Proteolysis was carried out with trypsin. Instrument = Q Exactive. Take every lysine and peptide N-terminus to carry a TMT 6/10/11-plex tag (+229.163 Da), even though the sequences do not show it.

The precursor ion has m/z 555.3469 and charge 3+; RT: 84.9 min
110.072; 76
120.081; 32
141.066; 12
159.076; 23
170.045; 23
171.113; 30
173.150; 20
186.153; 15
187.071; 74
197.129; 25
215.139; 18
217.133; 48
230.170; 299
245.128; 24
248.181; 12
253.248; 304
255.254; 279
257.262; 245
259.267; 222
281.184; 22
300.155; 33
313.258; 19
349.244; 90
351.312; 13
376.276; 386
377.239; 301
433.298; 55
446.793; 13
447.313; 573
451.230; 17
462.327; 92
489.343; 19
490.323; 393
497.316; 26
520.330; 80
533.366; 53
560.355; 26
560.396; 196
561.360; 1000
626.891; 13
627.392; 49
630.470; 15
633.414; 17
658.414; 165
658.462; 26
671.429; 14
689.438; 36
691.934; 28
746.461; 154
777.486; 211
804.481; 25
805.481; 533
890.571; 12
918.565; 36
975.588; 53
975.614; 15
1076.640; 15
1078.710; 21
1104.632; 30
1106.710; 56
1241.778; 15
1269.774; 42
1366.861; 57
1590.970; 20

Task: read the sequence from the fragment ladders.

Taking the precursor at m/z 555.3469 with its charge of 3+, we get a neutral mass of 1663.019 Da.

y ions: C-terminus first, starting mass water plus a proton (19.018):
y1 376.276: +357.258 = K(+229.16)
y2 447.313: +71.037 = A
y3 560.396: +113.083 = L/I
y4 689.438: +129.042 = E
y5 746.461: +57.023 = G
From the last y ion up to MH+: 917.57 = a gap, left open

The b ions, taken from the N-terminus, build up from a proton (1.007):
b1 377.239: +376.232 = F with the terminal +229.16
b2 490.323: +113.084 = L/I
b3 561.360: +71.037 = A
b4 658.414: +97.054 = P
b5 805.481: +147.067 = F
b6 918.565: +113.084 = L/I
b7 975.588: +57.023 = G
b8 1104.632: +129.044 = E
From the end of the b ladder to the whole peptide (MH+, less water): 541.38 = a gap, left open

FIAPFLGELAK matches; calculated mass 1663.011 Da. The steps do not tell L from I, so the letters chosen there are not shown by the ladders.

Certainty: 99%
Peak identities: 120.081 -> immonium F, 159.076 -> internal GE-28, 171.113 -> internal LG, 187.071 -> internal GE, 217.133 -> internal PF-28, 230.170 -> whole tag, 245.128 -> internal PF, 300.155 -> internal LGE, 349.244 -> a1, 376.276 -> y1, 377.239 -> b1, 447.313 -> y2, 462.327 -> a2, 490.323 -> b2, 533.366 -> a3, 560.396 -> y3, 561.360 -> b3, 658.414 -> b4, 671.429 -> y4-18, 689.438 -> y4, 746.461 -> y5, 777.486 -> a5, 805.481 -> b5, 890.571 -> a6, 918.565 -> b6, 975.588 -> b7, 1076.640 -> a8, 1104.632 -> b8, 1269.774 -> y10-18